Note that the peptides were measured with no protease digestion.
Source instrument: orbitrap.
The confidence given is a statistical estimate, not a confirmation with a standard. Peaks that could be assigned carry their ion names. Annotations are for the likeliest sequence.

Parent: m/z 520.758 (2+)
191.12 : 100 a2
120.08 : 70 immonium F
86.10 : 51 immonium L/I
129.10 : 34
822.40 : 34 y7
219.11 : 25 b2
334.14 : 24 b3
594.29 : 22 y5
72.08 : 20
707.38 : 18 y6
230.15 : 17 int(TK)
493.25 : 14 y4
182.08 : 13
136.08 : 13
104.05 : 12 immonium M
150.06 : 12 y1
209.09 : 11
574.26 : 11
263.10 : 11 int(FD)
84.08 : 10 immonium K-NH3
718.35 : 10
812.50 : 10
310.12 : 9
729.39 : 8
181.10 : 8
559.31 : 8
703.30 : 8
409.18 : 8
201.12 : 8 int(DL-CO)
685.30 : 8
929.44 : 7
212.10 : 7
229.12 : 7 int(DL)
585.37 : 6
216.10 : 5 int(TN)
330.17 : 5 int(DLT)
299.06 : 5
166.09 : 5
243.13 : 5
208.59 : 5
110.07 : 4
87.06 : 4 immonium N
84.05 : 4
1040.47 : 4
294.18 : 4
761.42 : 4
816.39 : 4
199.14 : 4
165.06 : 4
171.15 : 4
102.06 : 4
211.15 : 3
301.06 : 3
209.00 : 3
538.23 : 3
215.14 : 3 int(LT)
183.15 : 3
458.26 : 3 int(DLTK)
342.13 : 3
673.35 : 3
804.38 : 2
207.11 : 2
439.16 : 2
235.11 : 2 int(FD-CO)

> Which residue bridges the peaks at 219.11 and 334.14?
The step is 115.03; aspartate (D) has residue mass 115.03 and matches it.

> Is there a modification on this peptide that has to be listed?
No, none.

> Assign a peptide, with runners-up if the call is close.
AFDLTKTNM
Assignment confidence: near certain, 99%
Close rivals: -

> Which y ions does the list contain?
y1, y4, y5, y6 and y7.

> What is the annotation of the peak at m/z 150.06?
Peak m/z 150.06 -> y1: the last residue (M), charge 1+.

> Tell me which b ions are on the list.
b2 and b3.

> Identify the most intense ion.
You are looking at a2 at m/z 191.12, which corresponds to the first 2 residues (AF), charge 1+, minus CO.